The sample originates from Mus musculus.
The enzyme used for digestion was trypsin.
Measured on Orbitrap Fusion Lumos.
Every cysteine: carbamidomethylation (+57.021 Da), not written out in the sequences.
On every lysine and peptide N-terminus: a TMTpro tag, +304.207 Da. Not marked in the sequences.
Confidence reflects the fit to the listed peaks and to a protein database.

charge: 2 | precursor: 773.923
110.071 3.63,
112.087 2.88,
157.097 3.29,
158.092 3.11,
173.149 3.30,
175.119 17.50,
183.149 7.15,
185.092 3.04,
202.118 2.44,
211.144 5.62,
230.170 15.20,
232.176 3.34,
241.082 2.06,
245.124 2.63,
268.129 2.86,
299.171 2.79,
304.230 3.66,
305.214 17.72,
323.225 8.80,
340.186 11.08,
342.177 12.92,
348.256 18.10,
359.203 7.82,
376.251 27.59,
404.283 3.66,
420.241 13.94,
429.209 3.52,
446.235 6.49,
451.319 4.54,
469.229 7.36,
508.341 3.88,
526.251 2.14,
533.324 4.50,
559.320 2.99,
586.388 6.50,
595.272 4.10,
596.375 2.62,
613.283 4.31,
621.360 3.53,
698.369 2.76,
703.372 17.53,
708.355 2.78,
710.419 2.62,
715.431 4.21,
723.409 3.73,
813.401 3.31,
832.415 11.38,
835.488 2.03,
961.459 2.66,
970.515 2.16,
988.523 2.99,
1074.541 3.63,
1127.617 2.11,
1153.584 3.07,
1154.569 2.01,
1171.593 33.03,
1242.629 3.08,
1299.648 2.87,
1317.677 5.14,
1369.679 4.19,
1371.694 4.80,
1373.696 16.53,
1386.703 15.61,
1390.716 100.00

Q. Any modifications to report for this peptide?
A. None.

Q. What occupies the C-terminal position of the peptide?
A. Arginine (R).

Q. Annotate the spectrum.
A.
y11	1171.593
b1	376.251
a1	348.256
tag ion	305.214
y7	703.372
y1	175.119
y3-NH3	342.177
y8	832.415
internal-PLE	340.186
y3	359.203
internal-PLEE	469.229
b3	586.388
y4	446.235
internal-PLEEGS	613.283
b4	715.431
y10	1074.541
y4-NH3	429.209
y1-NH3	158.092
y11-H2O	1153.584
y5	559.320
b7	988.523
R-NH3 immonium	112.087
y9	961.459
y2-NH3	245.124
b7-H2O	970.515
internal-PLEEG	526.251
y11-NH3	1154.569

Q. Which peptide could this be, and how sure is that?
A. APLEEGSLSPSR 0.99

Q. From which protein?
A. Raftlin-2 (Rftn2, Q8CHX7), residues 444 to 455.

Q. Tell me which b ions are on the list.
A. b1, b3, b4 and b7.